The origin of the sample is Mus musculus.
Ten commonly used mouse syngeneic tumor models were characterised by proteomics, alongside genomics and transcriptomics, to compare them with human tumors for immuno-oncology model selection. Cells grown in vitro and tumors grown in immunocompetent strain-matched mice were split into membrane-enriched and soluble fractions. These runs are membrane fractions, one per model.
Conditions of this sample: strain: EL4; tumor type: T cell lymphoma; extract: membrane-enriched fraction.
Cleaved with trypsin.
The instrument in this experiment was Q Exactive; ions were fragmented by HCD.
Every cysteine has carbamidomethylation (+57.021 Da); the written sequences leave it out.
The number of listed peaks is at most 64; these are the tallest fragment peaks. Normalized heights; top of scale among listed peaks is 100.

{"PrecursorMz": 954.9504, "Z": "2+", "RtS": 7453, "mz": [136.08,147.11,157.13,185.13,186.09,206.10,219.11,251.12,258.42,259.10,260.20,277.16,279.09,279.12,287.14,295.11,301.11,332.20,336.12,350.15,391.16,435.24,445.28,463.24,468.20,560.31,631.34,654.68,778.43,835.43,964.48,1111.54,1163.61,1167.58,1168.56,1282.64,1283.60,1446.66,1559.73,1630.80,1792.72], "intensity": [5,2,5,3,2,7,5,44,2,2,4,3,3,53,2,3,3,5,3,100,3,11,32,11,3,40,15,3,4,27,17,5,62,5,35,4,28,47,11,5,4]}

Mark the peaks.
147.11 is y1 | 260.20 is y2 | 445.28 is y4 | 560.31 is y5 | 631.34 is y6 | 835.43 is y8 | 964.48 is y9 | 1111.54 is y10 | 1168.56 is y11 | 1283.60 is y12 | 1446.66 is y13 | 1559.73 is y14 | 1630.80 is y15 | 279.12 is b2 | 350.15 is b3 | 463.24 is b4 | 251.12 is a2 | 435.24 is a4 | 157.13 is int AI-CO | 185.13 is int AI | 186.09 is int GQ | 219.11 is int FA | 277.16 is int IY | 301.11 is int N[Deamidated]GQ | 332.20 is int FAI | 336.12 is int YDG | 391.16 is int GFEG | 136.08 is imm Y

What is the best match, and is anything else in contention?
MFAIYDGFEGFAN[Deamidated]GQIK
Assignment confidence: very strong
Close rivals: none

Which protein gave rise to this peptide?
ATP-dependent 6-phosphofructokinase, platelet type (Pfkp, Q9WUA3), residues 442 to 458.